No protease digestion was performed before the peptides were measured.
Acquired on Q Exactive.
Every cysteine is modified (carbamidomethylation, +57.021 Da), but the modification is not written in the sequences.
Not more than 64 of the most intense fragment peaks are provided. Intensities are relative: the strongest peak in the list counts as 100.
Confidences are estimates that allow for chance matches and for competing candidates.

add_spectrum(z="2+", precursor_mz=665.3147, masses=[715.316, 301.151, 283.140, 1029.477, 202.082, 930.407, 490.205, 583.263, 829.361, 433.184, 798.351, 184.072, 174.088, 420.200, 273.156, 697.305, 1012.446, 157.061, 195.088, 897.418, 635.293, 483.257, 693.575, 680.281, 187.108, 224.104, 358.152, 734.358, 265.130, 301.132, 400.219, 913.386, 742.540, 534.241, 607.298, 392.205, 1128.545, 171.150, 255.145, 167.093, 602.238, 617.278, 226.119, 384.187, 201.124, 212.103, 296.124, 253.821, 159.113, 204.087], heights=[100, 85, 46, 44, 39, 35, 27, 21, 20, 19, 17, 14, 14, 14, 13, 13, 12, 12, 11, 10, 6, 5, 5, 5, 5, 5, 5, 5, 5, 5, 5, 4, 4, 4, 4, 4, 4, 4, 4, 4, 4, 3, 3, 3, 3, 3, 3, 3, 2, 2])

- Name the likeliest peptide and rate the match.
  1) NSVVTNPQGHYN: firm, 99%

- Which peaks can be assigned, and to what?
  internal-SV-28 at 159.113, internal-GH-28 at 167.093, a2 at 174.088, b2-18 at 184.072, internal-SV at 187.108, internal-GH at 195.088, internal-VT at 201.124, b2 at 202.082, internal-NP at 212.103, internal-PQ at 226.119, a3 at 273.156, b3-18 at 283.140, y2 at 296.124, internal-HY at 301.132, b3 at 301.151, internal-GHY at 358.152, b4 at 400.219, internal-PQGH at 420.200, y3 at 433.184, b5-18 at 483.257, y4 at 490.205, internal-PQGHY at 583.263, y6 at 715.316, y7 at 829.361, y8-17 at 913.386, y8 at 930.407, y9-17 at 1012.446, y9 at 1029.477, y10 at 1128.545